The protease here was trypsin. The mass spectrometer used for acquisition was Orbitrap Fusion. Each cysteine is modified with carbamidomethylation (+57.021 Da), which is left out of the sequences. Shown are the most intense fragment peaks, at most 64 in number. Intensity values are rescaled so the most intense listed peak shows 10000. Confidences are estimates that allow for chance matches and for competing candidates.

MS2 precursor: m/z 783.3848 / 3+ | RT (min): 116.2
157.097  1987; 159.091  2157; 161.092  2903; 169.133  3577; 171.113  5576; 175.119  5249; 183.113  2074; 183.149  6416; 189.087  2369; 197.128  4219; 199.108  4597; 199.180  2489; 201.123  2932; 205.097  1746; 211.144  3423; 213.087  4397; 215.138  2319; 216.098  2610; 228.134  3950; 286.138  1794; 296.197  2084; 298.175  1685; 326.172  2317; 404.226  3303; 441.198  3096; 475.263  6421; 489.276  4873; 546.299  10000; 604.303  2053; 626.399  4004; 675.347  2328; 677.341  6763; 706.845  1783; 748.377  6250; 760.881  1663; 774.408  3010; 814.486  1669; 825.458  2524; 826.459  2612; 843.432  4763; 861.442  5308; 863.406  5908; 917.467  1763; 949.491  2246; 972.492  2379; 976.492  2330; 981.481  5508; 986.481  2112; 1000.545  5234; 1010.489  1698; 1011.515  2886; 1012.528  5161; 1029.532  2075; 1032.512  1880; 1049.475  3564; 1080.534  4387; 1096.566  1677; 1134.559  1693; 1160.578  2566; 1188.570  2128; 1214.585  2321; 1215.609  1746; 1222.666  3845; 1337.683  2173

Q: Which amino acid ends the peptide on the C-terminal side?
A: R, arginine.

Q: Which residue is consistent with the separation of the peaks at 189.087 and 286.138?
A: Spacing 97.051 -> proline (P), residue mass 97.053.

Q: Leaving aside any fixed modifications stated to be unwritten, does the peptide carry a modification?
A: Negative.

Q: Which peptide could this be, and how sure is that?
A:
* TSPTPIRFEMPDLDAMAAATGR | confident

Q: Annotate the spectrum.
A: 546.299 (y6), 677.341 (y7), 475.263 (y5), 748.377 (y8), 863.406 (y9), 981.481 (y18++), 175.119 (y1), 1080.534 (y20++), 404.226 (y4), 441.198 (internal PDLD), 161.092 (a2), 1160.578 (b10), 189.087 (b2), 976.492 (y10), 326.172 (internal PDL), 1188.570 (y12), 1029.532 (b9), 286.138 (b3)

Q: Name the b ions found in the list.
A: b2, b3, b9 and b10.

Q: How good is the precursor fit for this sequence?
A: Error in ppm: +1.1 (calculated m/z 783.3840).

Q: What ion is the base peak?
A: m/z: 546.299 | Ion: y6 | Description: the last 6 residues (AAATGR), charge 1+

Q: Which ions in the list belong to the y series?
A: y1, y4, y5, y6, y7, y8, y9, y10, y12, y18 and y20.